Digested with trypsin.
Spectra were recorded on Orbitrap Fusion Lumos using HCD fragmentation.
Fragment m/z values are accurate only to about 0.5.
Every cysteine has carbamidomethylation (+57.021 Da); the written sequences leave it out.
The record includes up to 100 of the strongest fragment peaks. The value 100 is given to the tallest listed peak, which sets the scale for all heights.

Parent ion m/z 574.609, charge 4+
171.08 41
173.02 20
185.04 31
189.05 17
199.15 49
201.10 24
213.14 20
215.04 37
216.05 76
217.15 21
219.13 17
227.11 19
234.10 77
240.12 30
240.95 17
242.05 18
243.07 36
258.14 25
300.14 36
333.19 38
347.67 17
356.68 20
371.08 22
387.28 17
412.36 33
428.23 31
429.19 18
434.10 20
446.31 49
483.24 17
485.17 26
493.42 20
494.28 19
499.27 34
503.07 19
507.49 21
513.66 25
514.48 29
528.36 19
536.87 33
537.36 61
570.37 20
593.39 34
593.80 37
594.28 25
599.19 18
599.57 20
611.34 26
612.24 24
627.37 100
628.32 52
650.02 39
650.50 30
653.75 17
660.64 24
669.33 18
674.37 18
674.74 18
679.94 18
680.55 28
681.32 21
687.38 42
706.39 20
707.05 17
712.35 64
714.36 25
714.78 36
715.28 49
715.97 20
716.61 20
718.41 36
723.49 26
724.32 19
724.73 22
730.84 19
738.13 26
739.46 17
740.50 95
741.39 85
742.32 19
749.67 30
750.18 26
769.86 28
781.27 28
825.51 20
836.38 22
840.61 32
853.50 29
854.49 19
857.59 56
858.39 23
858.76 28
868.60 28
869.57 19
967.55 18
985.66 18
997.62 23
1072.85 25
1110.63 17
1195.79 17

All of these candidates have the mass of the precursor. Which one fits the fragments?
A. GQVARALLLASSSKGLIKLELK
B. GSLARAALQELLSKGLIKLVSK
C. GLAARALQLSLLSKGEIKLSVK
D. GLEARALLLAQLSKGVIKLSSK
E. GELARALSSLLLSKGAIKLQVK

Answer: B

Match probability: 0.99
Peak identities:
234.10  y2
333.19  y3
446.31  y4
687.38  y6
857.59  y8
985.66  y9
1072.85  y10
593.80  y11^2+
650.02  y12^2+
714.78  y13^2+
258.14  b3
243.07  b5^2+
627.37  b7
740.50  b8
868.60  b9
997.62  b10
1110.63  b11
240.12  b3-H2O
499.27  b10^2+ or b15^3+
537.36  b16^3+ or y10^2+
570.37  precursor-H2O^4+
628.32  b7 isotope
858.39  y8 isotope
869.57  b9 isotope